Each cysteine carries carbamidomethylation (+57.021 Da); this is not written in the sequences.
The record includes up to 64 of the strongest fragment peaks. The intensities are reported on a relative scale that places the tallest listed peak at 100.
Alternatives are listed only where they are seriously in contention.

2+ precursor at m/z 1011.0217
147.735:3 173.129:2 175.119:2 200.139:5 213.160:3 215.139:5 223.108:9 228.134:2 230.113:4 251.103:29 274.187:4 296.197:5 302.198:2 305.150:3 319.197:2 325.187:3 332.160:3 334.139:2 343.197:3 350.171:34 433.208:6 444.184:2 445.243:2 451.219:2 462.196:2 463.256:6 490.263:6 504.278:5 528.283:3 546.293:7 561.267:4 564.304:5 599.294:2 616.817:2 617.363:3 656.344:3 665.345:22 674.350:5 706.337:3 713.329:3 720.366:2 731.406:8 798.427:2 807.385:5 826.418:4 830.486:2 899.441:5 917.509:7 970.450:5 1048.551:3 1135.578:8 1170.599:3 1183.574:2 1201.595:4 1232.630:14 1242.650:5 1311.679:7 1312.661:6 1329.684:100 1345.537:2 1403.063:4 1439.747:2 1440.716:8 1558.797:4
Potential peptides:
#1 SYVLTQPPSMSVNLGQTAK | confident, 99%
Monoisotopic mass: 2020.0299 Da | Mass error: -0.5 ppm | Intensity explained: 76% | Measured neutral mass: 2020.029 Da | Peptide ends: one end was not made by the enzyme | Residues the ladder does not order: S1-Y2, S11-V12, G15-Q16, T17-K19
Peak annotations: y13 = 1329.68 | b3 = 350.17 | b2 = 251.10 | y13^2 = 665.35 | y12 = 1232.63 | a2 = 223.11 | y7 = 731.41 | y14-NH3 = 1440.72 | y11 = 1135.58 | b5-H2O = 546.29 | y13-H2O = 1311.68 | y9 = 917.51 | y13-NH3 = 1312.66 | b4 = 463.26 | y5 = 504.28 | b6-H2O = 674.35 | int. LT = 215.14 | y2-H2O = 200.14 | b5 = 564.30 | y15 = 1558.80 | int. TQ = 230.11 | y10 = 1048.55 | y13-H2O^2 = 656.34 | y6 = 617.36 | int. LTQ-H2O = 325.19 | int. VL = 213.16 | int. LTQ = 343.20 | b3-H2O = 332.16 | y12^2 = 616.82 | int. NL = 228.13 | y3 = 319.20 | y14-H2O^2 = 720.37 | b4-H2O = 445.24

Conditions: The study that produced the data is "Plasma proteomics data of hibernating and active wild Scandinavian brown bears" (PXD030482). Organism: Ursus arctos arctos. Sample conditions: material: blood plasma (EDTA); extract: 50K MWCO filter permeate. Proteolytic enzyme: trypsin. The mass spectrometer used was Q Exactive HF, with HCD as the fragmentation method.